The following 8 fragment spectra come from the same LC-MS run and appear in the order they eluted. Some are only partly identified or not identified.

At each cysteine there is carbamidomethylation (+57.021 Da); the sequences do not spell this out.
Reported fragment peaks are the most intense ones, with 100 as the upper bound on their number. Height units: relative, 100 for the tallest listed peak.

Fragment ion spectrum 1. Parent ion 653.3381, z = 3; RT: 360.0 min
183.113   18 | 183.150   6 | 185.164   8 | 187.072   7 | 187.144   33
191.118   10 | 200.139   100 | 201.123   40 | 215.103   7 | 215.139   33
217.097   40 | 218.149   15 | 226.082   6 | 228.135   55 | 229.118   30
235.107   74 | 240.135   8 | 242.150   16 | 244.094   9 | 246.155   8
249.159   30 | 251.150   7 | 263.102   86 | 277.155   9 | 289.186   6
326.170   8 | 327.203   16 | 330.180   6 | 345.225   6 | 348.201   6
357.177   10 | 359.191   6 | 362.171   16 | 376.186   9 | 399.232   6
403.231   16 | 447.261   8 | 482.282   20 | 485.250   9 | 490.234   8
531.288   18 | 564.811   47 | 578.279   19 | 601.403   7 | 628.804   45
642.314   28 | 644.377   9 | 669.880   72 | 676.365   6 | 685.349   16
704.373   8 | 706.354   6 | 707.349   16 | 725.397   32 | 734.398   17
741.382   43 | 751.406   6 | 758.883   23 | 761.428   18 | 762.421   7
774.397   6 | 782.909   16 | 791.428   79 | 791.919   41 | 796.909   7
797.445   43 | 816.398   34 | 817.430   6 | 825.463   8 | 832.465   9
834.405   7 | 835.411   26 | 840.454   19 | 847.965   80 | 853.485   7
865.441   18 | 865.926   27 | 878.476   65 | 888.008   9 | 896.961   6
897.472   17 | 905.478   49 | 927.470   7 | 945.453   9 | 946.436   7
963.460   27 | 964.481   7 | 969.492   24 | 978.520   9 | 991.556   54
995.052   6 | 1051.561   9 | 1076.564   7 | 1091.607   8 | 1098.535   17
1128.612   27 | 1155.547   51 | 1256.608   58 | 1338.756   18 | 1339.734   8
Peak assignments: y2 +AK = 218.149, y3 +A = 289.186, y4 +N = 403.231, y5 +Q = 531.288, y6 +L = 644.377, y8 +SF = 878.476, y9 +L = 991.556, y10 +H = 1128.612, y10++ = 564.811, y12 +PL = 1338.756, y12++ = 669.880, y13++ +E = 734.398, y14++ +N[Deamidated] = 791.919, b2 +FD = 263.102, b3 +L = 376.186, b14++ = 835.411, y2-H2O = 200.139, y2-NH3 = 201.123, y13-H2O++ = 725.397, y14-H2O++ = 782.909, y16-H2O++ = 896.961, a2 = 235.107, internal PLH = 348.201, internal HLSF = 485.250
Potential peptides: {"FDLN[Deamidated]EPLHLSFLQNAAK": "55%", "FDLNEPLHLSFLQNAAK with an M+1 precursor": "45%"}
From protein: Ubiquitin-like modifier-activating enzyme 6 (UBA6, A0AVT1)
Taxon: Homo sapiens
Probable co-eluting peptide: NLVDFLTGEEVVCHVAR/3 at m/z 653.33, with b2 = 228.135, y2 = 246.155, b3 = 327.203, y3 = 345.225, y4 = 482.282, y5 = 642.314, y6 = 741.382, y7 = 840.454, y8 = 969.492, y9 = 1098.535, y11 = 1256.608

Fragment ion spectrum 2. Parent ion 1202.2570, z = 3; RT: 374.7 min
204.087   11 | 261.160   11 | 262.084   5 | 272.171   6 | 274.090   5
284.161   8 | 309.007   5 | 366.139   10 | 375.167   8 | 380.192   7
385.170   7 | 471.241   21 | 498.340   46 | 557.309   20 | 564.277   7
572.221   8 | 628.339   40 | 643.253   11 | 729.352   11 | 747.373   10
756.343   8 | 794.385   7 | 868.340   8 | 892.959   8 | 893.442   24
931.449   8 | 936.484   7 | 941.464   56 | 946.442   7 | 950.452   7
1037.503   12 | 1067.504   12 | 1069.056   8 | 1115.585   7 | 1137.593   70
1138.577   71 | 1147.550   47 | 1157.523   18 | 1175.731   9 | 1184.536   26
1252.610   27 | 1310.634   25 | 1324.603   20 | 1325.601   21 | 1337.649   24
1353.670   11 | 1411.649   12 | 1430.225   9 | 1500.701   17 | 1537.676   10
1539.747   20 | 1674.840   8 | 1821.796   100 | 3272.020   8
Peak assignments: y2 +PR = 272.171, y5 +PTS = 557.309, y6 +A = 628.339, y9 +PTD = 941.464, y9++ = 471.241, y11 +PV = 1137.593, y12 +D = 1252.610, y22++ = 1147.550, b8 = 747.373, b10 +PS = 931.449, b14 = 1310.634, b8-H2O = 729.352, b12-H2O = 1067.504, internal SWT = 375.167, internal PGPQ = 380.192, internal PTDA = 385.170, internal PSPGPQ = 564.277
Potential peptides: {"GGATPLSYPSPGPQPPGPSWTATFDPVPTDAPTSPR with an M+1 precursor": "90%"}
Calculated monoisotopic mass: 3602.7318 Da
Explained intensity: 39%
Bond coverage: 9 of 35
From protein: Serine/threonine-protein phosphatase 6 regulatory subunit 1 (PPP6R1, Q9UPN7)
Taxon: Homo sapiens

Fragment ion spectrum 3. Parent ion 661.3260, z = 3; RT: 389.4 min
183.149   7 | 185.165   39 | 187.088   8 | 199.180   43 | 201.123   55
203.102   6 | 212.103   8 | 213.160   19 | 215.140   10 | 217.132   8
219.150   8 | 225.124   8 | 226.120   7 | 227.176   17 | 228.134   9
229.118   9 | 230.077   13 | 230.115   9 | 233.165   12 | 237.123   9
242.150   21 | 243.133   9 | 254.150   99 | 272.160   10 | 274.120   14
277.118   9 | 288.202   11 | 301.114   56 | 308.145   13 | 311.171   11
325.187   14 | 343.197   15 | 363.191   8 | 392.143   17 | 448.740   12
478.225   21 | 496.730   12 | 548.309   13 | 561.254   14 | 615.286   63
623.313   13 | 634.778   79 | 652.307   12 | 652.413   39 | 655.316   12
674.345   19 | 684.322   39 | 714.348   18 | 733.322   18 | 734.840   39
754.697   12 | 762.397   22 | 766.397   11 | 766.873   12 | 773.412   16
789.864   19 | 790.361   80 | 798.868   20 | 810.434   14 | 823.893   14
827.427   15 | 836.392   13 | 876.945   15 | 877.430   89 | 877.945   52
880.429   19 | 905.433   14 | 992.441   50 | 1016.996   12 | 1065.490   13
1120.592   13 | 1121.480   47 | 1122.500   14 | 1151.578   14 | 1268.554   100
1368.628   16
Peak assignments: y4 = 478.225, y5 +H = 615.286, y5++ = 308.145, y6 +V = 714.348, y7 +Y = 877.430, y8 +D = 992.441, y8++ = 496.730, y9 +E = 1121.480, y9++ = 561.254, y10 +F = 1268.554, y10++ = 634.778, y11++ +V = 684.322, y12++ +T = 734.840, y13++ +Q = 798.868, b3 +ATV = 272.160, y13-H2O++ = 789.864, y13-NH3++ = 790.361, b3-H2O = 254.150, prec-NH3+++ = 655.316, internal VL-CO = 185.165, internal TV = 201.123, internal QT-H2O = 212.103, internal VL = 213.160, internal QT = 230.115, internal LQ = 242.150, internal FE = 277.118, internal LQT-H2O = 325.187, internal LQT = 343.197, internal FED = 392.143
Potential peptides: {"ATVLQTVFEDYVHSSER with an M+1 precursor": "75%", "ATVLQ[Deamidated]TVFEDYVHSSER": "10%"}
From protein: ATP-dependent DNA helicase DDX31 (DDX31, Q9H8H2)
Taxon: Homo sapiens

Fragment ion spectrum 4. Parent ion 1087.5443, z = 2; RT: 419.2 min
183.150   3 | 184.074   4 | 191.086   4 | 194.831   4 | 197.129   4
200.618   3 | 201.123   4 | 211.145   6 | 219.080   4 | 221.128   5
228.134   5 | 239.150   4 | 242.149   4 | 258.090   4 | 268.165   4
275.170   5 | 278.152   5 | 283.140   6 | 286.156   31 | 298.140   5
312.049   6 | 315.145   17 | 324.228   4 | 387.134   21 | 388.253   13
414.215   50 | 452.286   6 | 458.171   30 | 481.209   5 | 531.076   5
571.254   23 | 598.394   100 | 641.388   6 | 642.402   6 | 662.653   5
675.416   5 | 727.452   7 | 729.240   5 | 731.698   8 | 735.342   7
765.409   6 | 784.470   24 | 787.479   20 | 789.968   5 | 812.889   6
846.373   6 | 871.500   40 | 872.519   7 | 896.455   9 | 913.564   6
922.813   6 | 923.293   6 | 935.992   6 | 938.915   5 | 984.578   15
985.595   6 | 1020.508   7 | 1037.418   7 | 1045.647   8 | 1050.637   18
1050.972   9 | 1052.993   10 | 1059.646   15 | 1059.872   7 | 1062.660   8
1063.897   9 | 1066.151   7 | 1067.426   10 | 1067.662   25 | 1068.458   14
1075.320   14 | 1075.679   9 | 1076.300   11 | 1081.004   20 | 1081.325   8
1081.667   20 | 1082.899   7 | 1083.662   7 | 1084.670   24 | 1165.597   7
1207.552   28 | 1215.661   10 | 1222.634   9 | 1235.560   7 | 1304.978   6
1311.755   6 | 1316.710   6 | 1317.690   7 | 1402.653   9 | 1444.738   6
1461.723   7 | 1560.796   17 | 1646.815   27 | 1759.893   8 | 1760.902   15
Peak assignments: y2 +QK = 275.170, y3 +L = 388.253, y5 +PL = 598.394, y6 +W = 784.470, y7 +S = 871.500, y8 +I = 984.578, y10 +CA = 1215.661, y11 +T = 1316.710, y12 +Q = 1444.738, y14 +SD = 1646.815, y15 +I = 1759.893, b2 +VW = 286.156, b3 +Q = 414.215, internal PLL = 324.228, internal PLLQ = 452.286, y15 M+1 = 1760.902
Potential peptides: {"VWQISDQTCAISWPLLQK with an M+1 precursor": "90%"}
Calculated monoisotopic mass: 2172.1038 Da
Explained intensity: 34%
Bond coverage: 12 of 17
From protein: WD repeat and HMG-box DNA-binding protein 1 (WDHD1, O75717)
Taxon: Homo sapiens

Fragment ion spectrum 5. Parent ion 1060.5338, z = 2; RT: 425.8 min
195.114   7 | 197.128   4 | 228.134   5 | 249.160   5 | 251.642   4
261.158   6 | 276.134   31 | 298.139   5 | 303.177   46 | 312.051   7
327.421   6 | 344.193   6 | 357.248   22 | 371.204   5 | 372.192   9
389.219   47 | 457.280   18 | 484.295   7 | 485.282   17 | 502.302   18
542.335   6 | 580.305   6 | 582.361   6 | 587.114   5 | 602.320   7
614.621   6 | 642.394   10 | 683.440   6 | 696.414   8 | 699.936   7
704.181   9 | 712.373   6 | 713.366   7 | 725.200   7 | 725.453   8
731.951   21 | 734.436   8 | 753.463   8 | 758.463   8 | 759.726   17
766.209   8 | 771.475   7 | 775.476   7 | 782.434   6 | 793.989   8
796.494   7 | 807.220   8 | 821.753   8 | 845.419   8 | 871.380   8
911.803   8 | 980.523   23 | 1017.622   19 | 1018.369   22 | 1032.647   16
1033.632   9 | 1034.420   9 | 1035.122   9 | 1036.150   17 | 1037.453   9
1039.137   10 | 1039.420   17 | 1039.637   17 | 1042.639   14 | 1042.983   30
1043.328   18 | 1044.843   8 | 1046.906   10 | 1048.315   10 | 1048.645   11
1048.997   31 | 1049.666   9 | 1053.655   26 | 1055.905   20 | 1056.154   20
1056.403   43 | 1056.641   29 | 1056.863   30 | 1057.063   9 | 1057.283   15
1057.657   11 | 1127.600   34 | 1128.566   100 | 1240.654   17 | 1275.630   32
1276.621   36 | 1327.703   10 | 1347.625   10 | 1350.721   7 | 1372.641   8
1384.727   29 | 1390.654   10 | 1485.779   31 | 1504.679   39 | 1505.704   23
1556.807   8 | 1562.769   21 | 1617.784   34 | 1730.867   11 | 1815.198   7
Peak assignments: y2 +QR = 303.177, y5 +AID = 602.320, y10 = 1128.566, y11 +F = 1275.630, y12 +D = 1390.654, y14 +LN = 1617.784, y15 +I = 1730.867, b2 +QF = 276.134, b3 +L = 389.219, b4 +I = 502.302, y12-H2O = 1372.641, b3-H2O = 371.204, b3-NH3 = 372.192, b4-H2O = 484.295
Potential peptides: {"QFLILNDFPSVNEAIDQR with an M+1 precursor": "90%"}
Calculated monoisotopic mass: 2118.0746 Da
Explained intensity: 24%
Bond coverage: 8 of 17
From protein: Mediator of RNA polymerase II transcription subunit 22 (MED22, Q15528)
Taxon: Homo sapiens

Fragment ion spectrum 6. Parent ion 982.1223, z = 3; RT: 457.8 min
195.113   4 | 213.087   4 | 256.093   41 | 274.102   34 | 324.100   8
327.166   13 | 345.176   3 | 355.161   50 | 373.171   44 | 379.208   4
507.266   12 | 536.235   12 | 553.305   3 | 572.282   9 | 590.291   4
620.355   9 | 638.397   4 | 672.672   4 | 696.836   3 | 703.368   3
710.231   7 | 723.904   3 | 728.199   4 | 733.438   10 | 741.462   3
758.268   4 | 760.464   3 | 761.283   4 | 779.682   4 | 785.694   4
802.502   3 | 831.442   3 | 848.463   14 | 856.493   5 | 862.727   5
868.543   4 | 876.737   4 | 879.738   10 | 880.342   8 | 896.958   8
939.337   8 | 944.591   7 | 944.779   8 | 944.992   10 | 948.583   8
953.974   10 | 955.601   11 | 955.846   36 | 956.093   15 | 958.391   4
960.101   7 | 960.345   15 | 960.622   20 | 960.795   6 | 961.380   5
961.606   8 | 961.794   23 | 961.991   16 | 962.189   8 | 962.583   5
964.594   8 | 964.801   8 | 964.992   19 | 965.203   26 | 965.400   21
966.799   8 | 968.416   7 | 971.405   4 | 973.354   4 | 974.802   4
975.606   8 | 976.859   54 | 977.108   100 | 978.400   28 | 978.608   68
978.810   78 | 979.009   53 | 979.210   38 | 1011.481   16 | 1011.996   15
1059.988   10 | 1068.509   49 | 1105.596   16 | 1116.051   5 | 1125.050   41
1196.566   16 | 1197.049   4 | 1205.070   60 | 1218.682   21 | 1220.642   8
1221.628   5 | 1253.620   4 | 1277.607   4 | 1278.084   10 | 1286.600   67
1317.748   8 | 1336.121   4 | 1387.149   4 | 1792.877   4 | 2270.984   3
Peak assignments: y3 +GFR = 379.208, y4 +Q = 507.266, y5 +I = 620.355, y6 +I = 733.438, y7 +D = 848.463, y9 +KE = 1105.596, y9++ = 553.305, y10 +L = 1218.682, y11 +V = 1317.748, y12++ +E = 723.904, y16++ = 953.974, y17++ +D = 1011.481, y18++ +N = 1068.509, y19++ +L = 1125.050, y20++ +C = 1205.070, y21++ +Y = 1286.600, y22++ +V = 1336.121, b2 +[Carbamyl]-ET = 274.102, b3 +V = 373.171, b4 +Y = 536.235, y7-NH3 = 831.442, y18-NH3++ = 1059.988, y19-H2O++ = 1116.051, y20-NH3++ = 1196.566, y21-H2O++ = 1277.607, y21-NH3++ = 1278.084, b2-H2O = 256.093, b3-H2O = 355.161, a3 = 345.176
Potential peptides: {"[Carbamyl]-ETVYCLNDDDETEVLKEDIIQGFR": "99%"}
Calculated monoisotopic mass: 2943.3444 Da
Error: +0.2 ppm
Explained intensity: 38%
Bond coverage: 16 of 23
From protein: X-ray repair cross-complementing protein 5 (XRCC5, P13010)
Taxon: Homo sapiens

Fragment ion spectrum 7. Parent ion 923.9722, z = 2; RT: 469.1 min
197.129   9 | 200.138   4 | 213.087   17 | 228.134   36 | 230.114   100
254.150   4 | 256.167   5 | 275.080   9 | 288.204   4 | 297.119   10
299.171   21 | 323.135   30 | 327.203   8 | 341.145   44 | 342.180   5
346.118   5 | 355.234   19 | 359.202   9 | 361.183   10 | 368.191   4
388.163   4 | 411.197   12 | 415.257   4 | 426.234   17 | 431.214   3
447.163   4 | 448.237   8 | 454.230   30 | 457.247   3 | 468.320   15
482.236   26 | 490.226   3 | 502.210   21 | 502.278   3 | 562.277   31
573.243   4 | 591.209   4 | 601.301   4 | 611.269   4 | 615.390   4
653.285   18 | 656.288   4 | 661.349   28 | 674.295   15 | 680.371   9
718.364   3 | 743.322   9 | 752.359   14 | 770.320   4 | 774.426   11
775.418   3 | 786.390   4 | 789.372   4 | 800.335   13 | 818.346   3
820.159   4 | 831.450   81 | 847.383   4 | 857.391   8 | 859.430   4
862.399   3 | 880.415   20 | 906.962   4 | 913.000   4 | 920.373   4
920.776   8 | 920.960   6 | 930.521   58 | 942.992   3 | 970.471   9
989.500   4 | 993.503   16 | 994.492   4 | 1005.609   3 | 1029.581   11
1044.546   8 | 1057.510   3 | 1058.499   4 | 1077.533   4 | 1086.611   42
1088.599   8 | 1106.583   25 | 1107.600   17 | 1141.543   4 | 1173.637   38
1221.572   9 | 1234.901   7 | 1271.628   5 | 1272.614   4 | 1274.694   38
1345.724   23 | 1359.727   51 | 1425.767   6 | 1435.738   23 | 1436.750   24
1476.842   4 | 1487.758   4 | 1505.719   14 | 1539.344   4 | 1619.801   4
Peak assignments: y2 +LR = 288.204, y3 +C = 448.237, y4 +N = 562.277, y5 +V = 661.349, y6 +L = 774.426, y7 +G = 831.450, y8 +V = 930.521, y9 +V = 1029.581, y10 +G = 1086.611, y11 +S = 1173.637, y12 +T = 1274.694, y13 +A = 1345.724, y15 +NC = 1619.801, b2 +[Carbamyl]-AI = 228.134, b3 +N = 342.180, b4 +C = 502.210, b5 +A = 573.243, b6 +T = 674.295, b8 +SG = 818.346, y3-NH3 = 431.214, y8-NH3++ = 457.247, y14-H2O = 1487.758, b6-H2O = 656.288, b7-H2O = 743.322, b8-H2O = 800.335, a2 = 200.138, internal GVV = 256.167, internal LVN = 327.203, internal NCA = 346.118, internal INC = 388.163, internal NCAT = 447.163
Potential peptides: {"[Carbamyl]-AINCATSGVVGLVNCLR": "99%"}
Calculated monoisotopic mass: 1845.9189 Da
Error: +5.9 ppm
Explained intensity: 40%
Bond coverage: 14 of 16
From protein: Fatty acid synthase (FASN, P49327)
Taxon: Homo sapiens

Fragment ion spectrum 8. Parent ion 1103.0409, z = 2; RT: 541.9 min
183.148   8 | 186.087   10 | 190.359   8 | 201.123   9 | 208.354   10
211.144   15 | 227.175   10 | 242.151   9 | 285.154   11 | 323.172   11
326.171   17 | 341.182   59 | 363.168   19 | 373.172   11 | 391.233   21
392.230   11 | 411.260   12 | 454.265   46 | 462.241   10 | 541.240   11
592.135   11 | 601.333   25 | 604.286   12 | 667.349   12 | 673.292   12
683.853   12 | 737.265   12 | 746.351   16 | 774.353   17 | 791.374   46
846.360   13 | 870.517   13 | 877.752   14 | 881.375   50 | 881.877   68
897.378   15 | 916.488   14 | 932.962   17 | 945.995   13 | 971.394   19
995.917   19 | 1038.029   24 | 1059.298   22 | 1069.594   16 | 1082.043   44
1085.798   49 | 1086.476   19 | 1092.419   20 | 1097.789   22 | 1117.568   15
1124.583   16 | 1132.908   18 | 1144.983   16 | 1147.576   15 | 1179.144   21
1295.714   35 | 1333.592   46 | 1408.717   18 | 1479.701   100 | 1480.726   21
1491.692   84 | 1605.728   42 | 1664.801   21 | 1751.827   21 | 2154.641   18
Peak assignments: y3 +PFK = 391.233, y5 +FE = 667.349, y11 = 1333.592, y13 +GT = 1491.692, y13++ = 746.351, y15 +FI = 1751.827, y16++ +I = 932.962, y18++ +PI = 1038.029, b3 +[Carbamyl]-SPI = 341.182, b4 +I = 454.265, b5 +F = 601.333, b3-H2O = 323.172
Potential peptides: {"[Carbamyl]-SPIIFIGTGEHIDDFEPFK": "90%"}
Calculated monoisotopic mass: 2204.0790 Da
Error: -5.3 ppm
Explained intensity: 26%
Bond coverage: 8 of 18
From protein: Signal recognition particle subunit SRP54 (SRP54, P61011)
Taxon: Homo sapiens

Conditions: The sample comes from Homo sapiens. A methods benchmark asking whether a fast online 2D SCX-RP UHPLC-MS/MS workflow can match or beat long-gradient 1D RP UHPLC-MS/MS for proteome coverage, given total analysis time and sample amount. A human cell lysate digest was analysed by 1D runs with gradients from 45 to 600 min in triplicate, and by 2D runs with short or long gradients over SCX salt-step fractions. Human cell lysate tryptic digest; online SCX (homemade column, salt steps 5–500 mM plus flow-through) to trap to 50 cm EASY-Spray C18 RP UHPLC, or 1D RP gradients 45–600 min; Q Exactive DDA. Sample details: material: cell lysate tryptic digest; method: 1D RP UHPLC-MS/MS, 600 min gradient. Enzyme used for proteolysis: trypsin. Fragmentation used: HCD.